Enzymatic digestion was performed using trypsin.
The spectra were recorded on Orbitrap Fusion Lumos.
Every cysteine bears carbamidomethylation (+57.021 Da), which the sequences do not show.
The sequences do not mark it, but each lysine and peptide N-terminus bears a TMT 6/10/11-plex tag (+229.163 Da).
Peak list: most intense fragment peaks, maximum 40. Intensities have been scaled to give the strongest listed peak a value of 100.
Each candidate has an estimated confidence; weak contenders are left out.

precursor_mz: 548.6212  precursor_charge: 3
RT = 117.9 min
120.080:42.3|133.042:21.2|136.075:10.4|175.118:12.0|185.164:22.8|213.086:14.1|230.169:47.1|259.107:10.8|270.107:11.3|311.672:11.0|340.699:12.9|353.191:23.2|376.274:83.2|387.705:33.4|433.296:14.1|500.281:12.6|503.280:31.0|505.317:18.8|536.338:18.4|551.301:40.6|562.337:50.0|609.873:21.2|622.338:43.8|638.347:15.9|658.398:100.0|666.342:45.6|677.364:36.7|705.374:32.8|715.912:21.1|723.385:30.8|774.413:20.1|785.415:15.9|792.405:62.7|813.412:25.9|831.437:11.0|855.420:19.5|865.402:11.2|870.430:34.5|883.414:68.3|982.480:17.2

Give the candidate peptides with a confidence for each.
WSYFGPDGEK (confident, 99%)

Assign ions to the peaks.
m/z 120.080: imm F
m/z 136.075: imm Y
m/z 230.169: tag ion
m/z 270.107: int(GPD)
m/z 376.274: y1
m/z 503.280: b2
m/z 505.317: y2
m/z 562.337: y3
m/z 638.347: a3
m/z 666.342: b3
m/z 677.364: y4
m/z 774.413: y5
m/z 785.415: a4
m/z 813.412: b4
m/z 831.437: y6
m/z 870.430: b5

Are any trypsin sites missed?
Missed cleavages: none.

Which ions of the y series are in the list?
y1, y2, y3, y4, y5 and y6.

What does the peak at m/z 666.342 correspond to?
mz=666.342; ion=b3; description=the first 3 residues (WSY), charge 1+